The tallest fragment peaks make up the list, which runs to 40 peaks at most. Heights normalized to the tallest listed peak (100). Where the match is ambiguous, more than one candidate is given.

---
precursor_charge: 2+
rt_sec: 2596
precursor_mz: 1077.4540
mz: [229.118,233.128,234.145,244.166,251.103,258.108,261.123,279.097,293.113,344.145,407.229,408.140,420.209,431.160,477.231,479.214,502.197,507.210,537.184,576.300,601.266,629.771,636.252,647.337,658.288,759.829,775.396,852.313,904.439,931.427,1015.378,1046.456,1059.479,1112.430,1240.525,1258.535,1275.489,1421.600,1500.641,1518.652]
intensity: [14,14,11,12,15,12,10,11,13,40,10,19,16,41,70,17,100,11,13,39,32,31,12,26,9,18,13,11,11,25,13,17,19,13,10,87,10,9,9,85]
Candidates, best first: {"VEDYEPYPDDGTGHGDYPK": "very strong, 99%"}
PTMs: none
Monoisotopic mass: 2152.8862 Da
Mass error: +3.4 ppm
Bonds covered: 10 of 18
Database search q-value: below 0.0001
Protein match: NADH dehydrogenase [ubiquinone] 1 beta subcomplex subunit 8, mitochondrial (Ndufb8, A0A8C2LC04)
Protein positions: 59-77
Organism: Cricetulus griseus
Order not fixed by the main ion series: V1-E2, P8-D9, G11-D16, P18-K19
Annotation:
m/z 229.12: b2
m/z 233.13: internal-PY-CO
m/z 244.17: y2
m/z 251.10: internal-DY-CO
m/z 261.12: internal-PY
m/z 279.10: internal-DY
m/z 293.11: internal-YE
m/z 344.15: b3
m/z 407.23: y3
m/z 408.14: internal-EDY
m/z 479.21: a4
m/z 507.21: b4
m/z 537.18: internal-EDYE
m/z 629.77: y12++
m/z 636.25: b5
m/z 759.83: y14++
m/z 931.43: y9
m/z 1046.46: y10
m/z 1240.53: y12-H2O
m/z 1258.54: y12
m/z 1421.60: y13
m/z 1500.64: y14-H2O
m/z 1518.65: y14

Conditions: The sample under study is from Cricetulus griseus. Conditions of this sample: strain: CHO-K1GS (non-antibody producing); material: cell pellet; medium: CD FortiCHO with 4 mM L-glutamine; treatment: cycloheximide before harvest; dose: 100 µg/ml for 5 min; time: 96 h (exponential phase). Peptides were produced with trypsin as the protease. Acquired on Orbitrap Eclipse with HCD.